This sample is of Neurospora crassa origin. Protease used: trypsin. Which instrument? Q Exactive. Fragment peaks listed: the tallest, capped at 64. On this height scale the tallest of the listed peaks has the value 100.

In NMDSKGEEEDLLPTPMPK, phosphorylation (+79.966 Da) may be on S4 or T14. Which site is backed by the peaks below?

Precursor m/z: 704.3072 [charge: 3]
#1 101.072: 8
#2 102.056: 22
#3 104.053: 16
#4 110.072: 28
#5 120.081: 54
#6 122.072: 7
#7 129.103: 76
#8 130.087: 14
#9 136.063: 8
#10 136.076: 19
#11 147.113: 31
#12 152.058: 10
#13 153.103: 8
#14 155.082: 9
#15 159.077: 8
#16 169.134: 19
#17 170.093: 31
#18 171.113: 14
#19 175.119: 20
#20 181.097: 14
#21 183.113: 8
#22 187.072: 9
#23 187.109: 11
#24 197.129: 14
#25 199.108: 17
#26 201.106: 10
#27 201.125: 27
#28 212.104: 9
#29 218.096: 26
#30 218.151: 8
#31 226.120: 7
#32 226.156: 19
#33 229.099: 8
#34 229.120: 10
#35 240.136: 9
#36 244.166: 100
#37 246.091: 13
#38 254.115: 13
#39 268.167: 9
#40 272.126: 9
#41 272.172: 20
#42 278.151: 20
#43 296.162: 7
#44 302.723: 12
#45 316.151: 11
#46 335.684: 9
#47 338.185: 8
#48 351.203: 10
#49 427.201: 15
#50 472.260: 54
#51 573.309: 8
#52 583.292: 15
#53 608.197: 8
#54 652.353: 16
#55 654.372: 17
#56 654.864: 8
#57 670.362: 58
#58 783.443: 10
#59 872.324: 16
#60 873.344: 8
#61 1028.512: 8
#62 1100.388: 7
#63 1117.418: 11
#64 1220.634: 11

Ion(s) y(6)(2+) at 335.684, y(6) at 670.362 and y(7) at 783.443: match for S4, no match for T14. The modification is located at S4, i.e. NMDS(ph)KGEEEDLLPTPMPK.

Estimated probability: 0.99
Peak assignments:
147.113	y(1)
244.166	y(2)
472.260	y(4)
573.309	y(5)
670.362	y(6)
335.684	y(6)(2+)
783.443	y(7)
246.091	b(2)
608.197	b(10)(2+)
129.103	y(1)-H2O
130.087	y(1)-NH3
226.156	y(2)-H2O
278.151	y(5)-H2O(2+)
652.353	y(6)-H2O
873.344	b(8)-H3PO4
1117.418	b(10)-H3PO4
218.096	a(2)
296.162	int PTP
427.201	int PTPM
102.056	imm(E)
104.053	imm(M)